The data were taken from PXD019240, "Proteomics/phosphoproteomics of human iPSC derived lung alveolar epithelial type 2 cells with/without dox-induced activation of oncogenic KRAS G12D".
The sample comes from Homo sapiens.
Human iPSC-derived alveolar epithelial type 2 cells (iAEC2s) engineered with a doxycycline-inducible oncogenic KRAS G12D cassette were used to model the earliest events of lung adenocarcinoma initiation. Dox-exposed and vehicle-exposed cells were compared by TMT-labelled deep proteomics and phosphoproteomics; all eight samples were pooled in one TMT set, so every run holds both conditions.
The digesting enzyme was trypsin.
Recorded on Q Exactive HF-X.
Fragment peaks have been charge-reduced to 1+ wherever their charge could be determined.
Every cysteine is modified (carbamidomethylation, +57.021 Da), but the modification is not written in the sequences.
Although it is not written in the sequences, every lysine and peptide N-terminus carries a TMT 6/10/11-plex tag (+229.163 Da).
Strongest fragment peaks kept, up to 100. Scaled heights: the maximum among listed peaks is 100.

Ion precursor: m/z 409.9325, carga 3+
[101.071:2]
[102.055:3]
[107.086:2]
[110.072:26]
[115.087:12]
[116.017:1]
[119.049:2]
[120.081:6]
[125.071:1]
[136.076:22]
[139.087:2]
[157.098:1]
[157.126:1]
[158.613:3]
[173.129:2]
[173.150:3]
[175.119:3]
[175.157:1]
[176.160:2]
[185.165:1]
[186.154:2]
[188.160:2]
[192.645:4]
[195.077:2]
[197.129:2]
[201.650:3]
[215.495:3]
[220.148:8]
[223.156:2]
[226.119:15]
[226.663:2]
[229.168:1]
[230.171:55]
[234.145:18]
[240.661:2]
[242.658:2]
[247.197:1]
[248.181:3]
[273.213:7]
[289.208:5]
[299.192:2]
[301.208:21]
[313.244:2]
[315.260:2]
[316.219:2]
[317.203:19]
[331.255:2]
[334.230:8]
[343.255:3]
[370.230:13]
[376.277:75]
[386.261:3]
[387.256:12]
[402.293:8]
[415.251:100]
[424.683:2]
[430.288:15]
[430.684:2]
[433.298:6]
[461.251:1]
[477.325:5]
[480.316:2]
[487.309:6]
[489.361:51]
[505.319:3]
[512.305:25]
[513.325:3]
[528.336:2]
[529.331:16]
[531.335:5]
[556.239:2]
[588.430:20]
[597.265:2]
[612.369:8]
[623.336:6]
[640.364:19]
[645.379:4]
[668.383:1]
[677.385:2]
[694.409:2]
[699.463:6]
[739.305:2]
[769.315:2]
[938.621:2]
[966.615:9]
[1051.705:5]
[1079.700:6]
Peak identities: {"y1": 376.28, "y2": 489.36, "y3": 588.43, "b1": 301.21, "b2": 415.25, "b3": 512.31, "b4": 640.36, "y4-NH3": 699.46, "b4-NH3": 623.34, "a1": 273.21, "a2": 387.26, "a4": 612.37, "internal-PQ": 226.12, "imm Q": 101.07, "whole tag": 230.17}
Suggested sequence: ANPQVLK [very high]
Theoretical neutral mass: 1226.7753 Da; Error: +0.3 ppm; Matched intensity: 56%; Protein match: Isoform Gamma-1 of Serine/threonine-protein phosphatase 2A 56 kDa regulatory subunit gamma isoform (PPP2R5C, Q13362-2); Organism: Homo sapiens